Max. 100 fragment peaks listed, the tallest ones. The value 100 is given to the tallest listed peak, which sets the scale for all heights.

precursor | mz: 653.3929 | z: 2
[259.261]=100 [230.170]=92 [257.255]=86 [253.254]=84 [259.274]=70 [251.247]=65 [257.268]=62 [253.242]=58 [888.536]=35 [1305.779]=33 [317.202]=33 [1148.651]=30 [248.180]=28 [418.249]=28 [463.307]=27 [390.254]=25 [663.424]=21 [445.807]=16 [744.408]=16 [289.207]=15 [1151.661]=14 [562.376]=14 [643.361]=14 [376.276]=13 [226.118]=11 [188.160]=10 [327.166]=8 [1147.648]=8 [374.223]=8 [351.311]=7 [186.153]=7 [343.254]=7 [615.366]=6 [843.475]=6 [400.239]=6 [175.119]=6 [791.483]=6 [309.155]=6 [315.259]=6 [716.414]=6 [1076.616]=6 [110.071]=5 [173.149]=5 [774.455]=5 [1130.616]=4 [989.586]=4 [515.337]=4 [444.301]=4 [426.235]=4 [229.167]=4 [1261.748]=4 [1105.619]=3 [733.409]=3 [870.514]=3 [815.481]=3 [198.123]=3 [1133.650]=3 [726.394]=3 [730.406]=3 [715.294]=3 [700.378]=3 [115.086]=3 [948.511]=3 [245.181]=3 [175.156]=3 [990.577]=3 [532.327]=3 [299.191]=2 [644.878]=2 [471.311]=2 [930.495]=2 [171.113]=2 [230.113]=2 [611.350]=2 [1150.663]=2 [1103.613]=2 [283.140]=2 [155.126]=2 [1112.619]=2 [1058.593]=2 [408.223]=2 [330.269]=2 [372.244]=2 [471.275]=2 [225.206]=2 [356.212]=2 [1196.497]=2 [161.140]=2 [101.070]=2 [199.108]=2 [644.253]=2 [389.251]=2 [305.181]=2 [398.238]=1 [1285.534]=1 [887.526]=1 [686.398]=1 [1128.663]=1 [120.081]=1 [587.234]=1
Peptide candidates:
  K(+229.16)EQEVSK(+229.16) (0.60)
  anything else (0.40)
Fragment annotation: imm Q at 101.070 | whole tag at 230.170 | a1 at 330.269 | y1 at 376.276 | y2 at 463.307 | y3 at 562.376 | b3 at 615.366 | prec-NH3²⁺ at 644.878 | a4 at 716.414 | b4-H2O at 726.394 | b4 at 744.408 | a5 at 815.481 | b5 at 843.475 | y6 at 948.511 | prec at 1305.779

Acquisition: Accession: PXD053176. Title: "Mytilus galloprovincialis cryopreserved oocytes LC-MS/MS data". Sample species: Mytilus galloprovincialis. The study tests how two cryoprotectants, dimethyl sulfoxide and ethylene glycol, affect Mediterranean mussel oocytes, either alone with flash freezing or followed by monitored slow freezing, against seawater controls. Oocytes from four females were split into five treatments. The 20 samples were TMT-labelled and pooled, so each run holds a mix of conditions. Experimental condition: material: oocytes; multiplexed conditions: seawater control, DMSO 1.5 M, ethylene glycol 1.5 M, each cryoprotectant with flash freezing or monitored slow freezing; fraction: 5. Protease for the digest: trypsin. Instrument for these spectra: LTQ Orbitrap Elite.